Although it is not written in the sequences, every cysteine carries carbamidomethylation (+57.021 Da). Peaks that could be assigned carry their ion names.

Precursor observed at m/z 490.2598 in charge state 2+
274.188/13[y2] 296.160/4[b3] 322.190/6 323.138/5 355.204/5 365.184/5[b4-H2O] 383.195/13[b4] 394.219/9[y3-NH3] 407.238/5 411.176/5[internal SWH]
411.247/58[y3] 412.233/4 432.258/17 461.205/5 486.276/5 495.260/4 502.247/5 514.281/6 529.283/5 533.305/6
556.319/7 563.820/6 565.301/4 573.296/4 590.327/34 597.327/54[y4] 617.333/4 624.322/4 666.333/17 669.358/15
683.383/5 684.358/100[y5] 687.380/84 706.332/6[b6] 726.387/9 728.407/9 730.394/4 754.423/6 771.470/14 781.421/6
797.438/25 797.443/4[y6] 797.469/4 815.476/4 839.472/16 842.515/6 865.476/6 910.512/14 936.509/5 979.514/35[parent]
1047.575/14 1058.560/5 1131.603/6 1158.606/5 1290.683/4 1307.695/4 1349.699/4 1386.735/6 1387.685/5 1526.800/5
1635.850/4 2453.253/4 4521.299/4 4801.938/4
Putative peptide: [-17.0265]-QALSWHVR, probability 99%
Error: +1.5 ppm | Intensity explained: 40% | Precursor neutral mass: 978.505 Da | Stretches of unproven order: Q1-A2, V7-R8

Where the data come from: The sample derives from Adineta vaga. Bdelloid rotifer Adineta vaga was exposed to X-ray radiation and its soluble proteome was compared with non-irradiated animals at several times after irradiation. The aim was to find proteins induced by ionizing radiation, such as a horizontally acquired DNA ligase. The sample: material: whole animal soluble protein extract. The digesting enzyme was trypsin. Instrument | timsTOF Pro.